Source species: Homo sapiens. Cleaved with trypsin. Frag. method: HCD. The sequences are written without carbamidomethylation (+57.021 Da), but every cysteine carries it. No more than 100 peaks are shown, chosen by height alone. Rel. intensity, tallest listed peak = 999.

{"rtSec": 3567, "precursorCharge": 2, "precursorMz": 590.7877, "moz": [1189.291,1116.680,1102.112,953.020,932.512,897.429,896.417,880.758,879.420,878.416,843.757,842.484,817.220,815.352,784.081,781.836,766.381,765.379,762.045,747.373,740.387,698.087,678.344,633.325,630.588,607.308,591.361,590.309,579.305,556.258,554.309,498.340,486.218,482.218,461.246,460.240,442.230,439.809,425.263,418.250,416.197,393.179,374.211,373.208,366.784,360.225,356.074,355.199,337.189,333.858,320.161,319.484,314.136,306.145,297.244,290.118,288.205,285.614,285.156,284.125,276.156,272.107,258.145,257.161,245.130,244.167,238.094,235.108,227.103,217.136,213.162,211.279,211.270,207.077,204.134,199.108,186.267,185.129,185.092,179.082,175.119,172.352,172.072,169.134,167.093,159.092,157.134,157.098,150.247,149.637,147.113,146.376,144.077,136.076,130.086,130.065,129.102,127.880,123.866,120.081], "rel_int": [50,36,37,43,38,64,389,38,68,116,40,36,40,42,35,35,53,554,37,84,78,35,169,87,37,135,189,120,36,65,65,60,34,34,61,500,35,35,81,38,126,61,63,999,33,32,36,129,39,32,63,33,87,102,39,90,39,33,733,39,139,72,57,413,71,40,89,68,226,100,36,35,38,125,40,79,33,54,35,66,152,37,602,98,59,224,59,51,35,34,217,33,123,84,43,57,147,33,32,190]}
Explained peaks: 120.081 [immonium F]; 129.102 [y_1-H2O]; 130.086 [y_1-NH3]; 144.077 [a_2]; 147.113 [y_1]; 157.098 [internal SP-CO]; 157.134 [internal AL-CO]; 172.072 [b_2]; 185.092 [internal SP]; 185.129 [internal AL]; 199.108 [internal PE-CO]; 217.136 [internal LM-CO]; 227.103 [internal PE]; 235.108 [internal FS]; 245.130 [internal LM]; 257.161 [a_3]; 258.145 [y_2-H2O]; 272.107 [internal MSA-H2O]; 276.156 [y_2]; 285.156 [b_3]; 290.118 [internal MSA]; 306.145 [internal SAF]; 314.136 [internal SPE]; 355.199 [y_3-H2O]; 373.208 [y_3]; 374.211 [y_3 M+1]; 393.179 [internal SAFS]; 416.197 [b_4]; 442.230 [y_4-H2O]; 460.240 [y_4]; 461.246 [y_4 M+1]; 556.258 [b_6-H2O]; 607.308 [y_5]; 678.344 [y_6]; 747.373 [y_7-H2O]; 765.379 [y_7]; 766.381 [y_7 M+1]; 878.416 [y_8-H2O]; 879.420 [y_8-H2O M+1]; 896.417 [y_8]
Top candidate: [+43.0058]-GALMSAFSPEK
Reliability: high
Share of listed intensity explained: 69%
Cleavages seen: 9 of 10
Protein match: Thromboxane-A synthase (TBXAS1, P24557)
Measured neutral mass: 1179.561 Da
Order taken from the database: G1-A2